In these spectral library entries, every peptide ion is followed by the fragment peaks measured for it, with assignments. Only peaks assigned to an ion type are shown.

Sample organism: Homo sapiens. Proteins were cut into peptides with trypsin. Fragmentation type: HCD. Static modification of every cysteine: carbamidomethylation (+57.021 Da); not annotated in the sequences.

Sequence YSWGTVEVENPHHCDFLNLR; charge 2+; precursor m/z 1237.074
136.08 9 imm(Y)
159.09 29 imm(W)
175.12 16 y1
223.11 6 a2
229.12 7 VE internal
235.12 5 PH internal
244.11 5 WG internal
274.12 7 SW internal
288.20 9 y2
330.16 3 TVE internal
345.15 10 WGT internal
385.22 6 y3-NH3
402.24 13 y3
419.17 9 b3-H2O
472.20 3 EVEN internal
515.33 7 y4
567.25 4 a5
577.24 6 b5-H2O
595.25 7 b5
647.23 3 PHHCD internal
654.82 18 y10 2+
662.40 50 y5
666.32 5 a6
676.30 10 b6-H2O
694.31 6 b6
711.83 7 y11 2+
777.42 9 y6
823.36 5 b7
881.90 3 y14-NH3 2+
937.45 28 y7
990.46 5 y16 2+
1074.51 49 y8
1211.57 19 y9
1228.57 19 parent-NH3 2+
1291.58 6 y10-NH3
1308.62 100 y10
1422.67 24 y11
1551.71 26 y12
Match confidence: 99%